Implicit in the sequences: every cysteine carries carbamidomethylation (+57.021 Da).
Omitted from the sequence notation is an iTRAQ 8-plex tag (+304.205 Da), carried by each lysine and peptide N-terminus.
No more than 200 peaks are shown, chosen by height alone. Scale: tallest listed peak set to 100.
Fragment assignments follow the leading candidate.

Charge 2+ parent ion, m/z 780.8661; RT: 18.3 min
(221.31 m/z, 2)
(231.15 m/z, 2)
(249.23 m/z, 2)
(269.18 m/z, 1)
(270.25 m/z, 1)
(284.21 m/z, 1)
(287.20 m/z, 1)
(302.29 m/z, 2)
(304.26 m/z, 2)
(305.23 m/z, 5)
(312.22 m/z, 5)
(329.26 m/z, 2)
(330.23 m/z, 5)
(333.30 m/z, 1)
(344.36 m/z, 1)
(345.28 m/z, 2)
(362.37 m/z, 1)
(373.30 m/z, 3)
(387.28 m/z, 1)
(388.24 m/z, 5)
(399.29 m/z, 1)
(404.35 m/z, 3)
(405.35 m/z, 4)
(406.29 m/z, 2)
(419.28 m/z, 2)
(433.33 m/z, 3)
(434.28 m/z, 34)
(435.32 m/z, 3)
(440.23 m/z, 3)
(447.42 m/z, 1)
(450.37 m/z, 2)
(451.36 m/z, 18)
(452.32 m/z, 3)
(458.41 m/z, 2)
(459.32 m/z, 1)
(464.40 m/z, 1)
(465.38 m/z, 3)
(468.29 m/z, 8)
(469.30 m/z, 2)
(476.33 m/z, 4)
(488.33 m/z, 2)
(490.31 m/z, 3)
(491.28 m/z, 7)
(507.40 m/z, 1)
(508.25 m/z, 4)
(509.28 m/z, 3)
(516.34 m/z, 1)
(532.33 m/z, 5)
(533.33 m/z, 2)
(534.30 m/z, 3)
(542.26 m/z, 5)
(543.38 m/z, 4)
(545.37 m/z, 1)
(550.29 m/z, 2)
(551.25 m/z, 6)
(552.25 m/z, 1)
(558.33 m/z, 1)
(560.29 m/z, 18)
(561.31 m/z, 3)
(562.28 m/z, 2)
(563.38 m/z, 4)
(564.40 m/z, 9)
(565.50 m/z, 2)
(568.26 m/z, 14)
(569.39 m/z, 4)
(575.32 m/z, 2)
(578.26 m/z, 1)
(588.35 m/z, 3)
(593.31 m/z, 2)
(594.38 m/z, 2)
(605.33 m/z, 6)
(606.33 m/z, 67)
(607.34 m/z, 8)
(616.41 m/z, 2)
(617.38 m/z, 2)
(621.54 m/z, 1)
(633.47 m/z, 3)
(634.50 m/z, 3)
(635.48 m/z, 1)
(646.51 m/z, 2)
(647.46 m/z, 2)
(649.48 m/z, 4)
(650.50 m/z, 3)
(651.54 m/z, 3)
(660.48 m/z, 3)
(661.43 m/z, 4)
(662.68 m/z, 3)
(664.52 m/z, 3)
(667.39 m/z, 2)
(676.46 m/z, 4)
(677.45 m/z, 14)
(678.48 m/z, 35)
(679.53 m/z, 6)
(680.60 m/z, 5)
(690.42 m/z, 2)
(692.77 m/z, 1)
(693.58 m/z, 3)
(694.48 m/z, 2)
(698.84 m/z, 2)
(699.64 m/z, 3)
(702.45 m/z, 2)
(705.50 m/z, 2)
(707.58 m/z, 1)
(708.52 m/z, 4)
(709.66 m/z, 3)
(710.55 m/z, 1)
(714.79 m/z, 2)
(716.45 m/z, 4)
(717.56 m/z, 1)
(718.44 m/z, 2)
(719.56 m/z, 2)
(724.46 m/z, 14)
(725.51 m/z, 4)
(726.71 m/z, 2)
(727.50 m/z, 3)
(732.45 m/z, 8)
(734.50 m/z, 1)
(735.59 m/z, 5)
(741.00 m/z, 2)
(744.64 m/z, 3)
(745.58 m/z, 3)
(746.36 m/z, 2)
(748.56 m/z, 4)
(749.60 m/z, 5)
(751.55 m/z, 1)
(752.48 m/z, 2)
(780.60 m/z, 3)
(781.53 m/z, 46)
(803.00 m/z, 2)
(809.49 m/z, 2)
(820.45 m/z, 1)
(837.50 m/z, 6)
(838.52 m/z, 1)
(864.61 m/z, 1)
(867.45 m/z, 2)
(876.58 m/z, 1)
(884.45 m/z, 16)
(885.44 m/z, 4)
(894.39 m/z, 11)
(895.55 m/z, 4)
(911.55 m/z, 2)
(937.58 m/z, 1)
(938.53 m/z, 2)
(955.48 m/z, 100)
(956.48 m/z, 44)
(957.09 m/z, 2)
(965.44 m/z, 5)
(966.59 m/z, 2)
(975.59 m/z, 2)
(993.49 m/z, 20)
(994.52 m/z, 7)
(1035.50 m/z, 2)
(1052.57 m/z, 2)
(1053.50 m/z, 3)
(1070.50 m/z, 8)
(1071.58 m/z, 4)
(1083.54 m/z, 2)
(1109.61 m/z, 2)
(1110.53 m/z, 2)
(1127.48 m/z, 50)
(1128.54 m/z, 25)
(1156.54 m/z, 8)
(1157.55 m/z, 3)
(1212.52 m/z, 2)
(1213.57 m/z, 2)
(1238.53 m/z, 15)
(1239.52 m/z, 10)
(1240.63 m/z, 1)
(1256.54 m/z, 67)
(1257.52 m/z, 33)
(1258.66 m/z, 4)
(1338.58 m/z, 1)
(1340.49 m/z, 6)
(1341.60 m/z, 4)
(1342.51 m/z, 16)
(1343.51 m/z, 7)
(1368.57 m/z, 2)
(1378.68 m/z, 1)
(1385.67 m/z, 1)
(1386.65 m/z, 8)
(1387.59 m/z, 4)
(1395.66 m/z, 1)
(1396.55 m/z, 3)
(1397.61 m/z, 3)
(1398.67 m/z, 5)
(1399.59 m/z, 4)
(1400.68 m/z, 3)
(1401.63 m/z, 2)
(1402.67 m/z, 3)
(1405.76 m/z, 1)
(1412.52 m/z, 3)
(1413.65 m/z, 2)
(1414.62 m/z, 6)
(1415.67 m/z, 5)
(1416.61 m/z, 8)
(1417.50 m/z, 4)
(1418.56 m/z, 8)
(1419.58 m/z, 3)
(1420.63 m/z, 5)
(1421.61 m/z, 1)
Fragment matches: 405.35 y3, 568.26 y4, 667.39 y5, 724.46 y6, 884.45 y7, 955.48 y8, 1070.50 y9, 1127.48 y10, 564.40 y10(2+), 434.28 b1, 491.28 b2, 606.33 b3, 677.45 b4, 837.50 b5, 894.39 b6, 993.49 b7, 1156.54 b8, 1386.65 b10, 388.24 y3-NH3, 550.29 y4-H2O, 551.25 y4-NH3, 1052.57 y9-H2O, 1053.50 y9-NH3, 588.35 b3-H2O, 435.32 b1 isotope, 552.25 y4-NH3 isotope, 569.39 y4 isotope, 607.34 b3 isotope, 725.51 y6 isotope, 838.52 b5 isotope, 885.44 y7 isotope, 895.55 b6 isotope, 956.48 y8 isotope, 994.52 b7 isotope, 1071.58 y9 isotope, 1128.54 y10 isotope, 1157.55 b8 isotope, 1387.59 b10 isotope
Rank 1: EGDACGVYTER
Probability correct: 99%
Modifications: only the fixed ones; Monoisotopic mass: 1559.7193 Da; Share of listed intensity explained: 44%; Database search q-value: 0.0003; Residues the ladder does not order: T9-E10

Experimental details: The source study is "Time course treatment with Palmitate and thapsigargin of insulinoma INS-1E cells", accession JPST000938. The biological material was derived from Rattus rattus. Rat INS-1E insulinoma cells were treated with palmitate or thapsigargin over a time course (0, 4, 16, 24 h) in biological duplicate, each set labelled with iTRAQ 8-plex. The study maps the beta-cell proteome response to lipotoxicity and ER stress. The protein sample was treated with trypsin for digestion. Instrument used: LTQ Orbitrap Velos. Fragmentation used: CID. MS2 resolution: low (0.5 m/z tolerance).